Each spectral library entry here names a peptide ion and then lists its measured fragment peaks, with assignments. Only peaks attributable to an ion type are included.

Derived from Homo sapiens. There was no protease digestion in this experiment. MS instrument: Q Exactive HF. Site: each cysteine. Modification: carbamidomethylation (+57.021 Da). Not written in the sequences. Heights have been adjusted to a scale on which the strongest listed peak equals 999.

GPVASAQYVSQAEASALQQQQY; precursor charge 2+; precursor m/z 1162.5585
182.081|182 y1+,
242.150|130 LQ internal,
257.125|538 QQ internal,
292.129|503 y2-H2O+,
293.113|379 y2-NH3+,
310.140|437 y2+,
325.187|136 b4+,
370.209|128 LQQ internal,
385.183|303 QQQ internal,
420.188|375 y3-H2O+,
421.170|375 y3-NH3+,
438.198|188 y3+,
548.246|345 y4-H2O+,
549.233|185 y4-NH3+,
566.257|194 y4+,
611.316|320 b7+,
694.317|344 y5+,
774.381|408 b8+,
807.397|364 y6+,
855.433|314 b9-H2O+,
873.446|999 b9+,
960.475|127 b10+,
965.463|287 y8+,
1036.500|205 y9+,
1070.524|150 b11-H2O+,
1088.527|172 b11+,
1142.549|266 b12-NH3+,
1159.572|265 b12+,
1270.594|168 b13-H2O+,
1500.714|286 b16-NH3+
How sure: 99%

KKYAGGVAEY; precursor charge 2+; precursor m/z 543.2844
84.045|103 immonium E-H2O,
84.081|299 immonium K-NH3,
102.056|196 immonium E,
136.076|685 immonium Y,
173.092|116 AE-CO internal,
182.082|921 y1+,
201.087|344 AE internal,
257.198|101 b2+,
285.156|84 AGGV internal,
292.129|67 YAG internal,
293.114|842 y2-H2O+,
491.298|73 b4+,
605.340|69 b6+,
676.416|273 a7+,
704.410|580 b7+,
747.447|309 a8+,
757.438|87 b8-H2O+,
775.448|999 b8+,
876.495|236 a9+,
904.489|906 b9+,
1085.561|456 prec+
How sure: 99%

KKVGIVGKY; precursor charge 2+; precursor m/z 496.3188
72.082|47 immonium V,
84.081|542 immonium K-NH3,
86.097|100 immonium L/I,
101.108|40 a1+,
136.076|157 immonium Y,
182.082|104 y1+,
240.171|50 b2-NH3+,
257.198|95 b2+,
270.181|68 VGI internal,
285.193|66 KVG internal,
310.177|80 y2+,
356.266|87 b3+,
367.198|109 y3+,
398.277|47 KVGI internal,
466.266|103 y4+,
487.314|41 prec-H2O++,
526.372|113 b5+,
625.440|184 b6+,
636.372|155 y6+,
682.462|169 b7+,
735.442|186 y7+,
793.529|117 b8-NH3+,
810.555|302 b8+,
863.534|159 y8+,
991.631|999 prec+
How sure: 99%

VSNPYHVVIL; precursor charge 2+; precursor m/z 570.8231
86.097|999 immonium L/I,
87.056|186 immonium N,
110.072|81 immonium H,
132.102|249 y1+,
136.076|262 immonium Y,
159.113|127 a2+,
187.108|116 b2+,
245.186|176 y2+,
497.251|141 PYHV internal,
596.319|246 PYHVV internal,
698.324|243 b6+,
709.402|129 PYHVVI internal,
769.395|75 a7+,
797.394|527 b7+,
840.496|89 y7+,
868.468|95 a8+,
896.464|469 b8+
How sure: 99%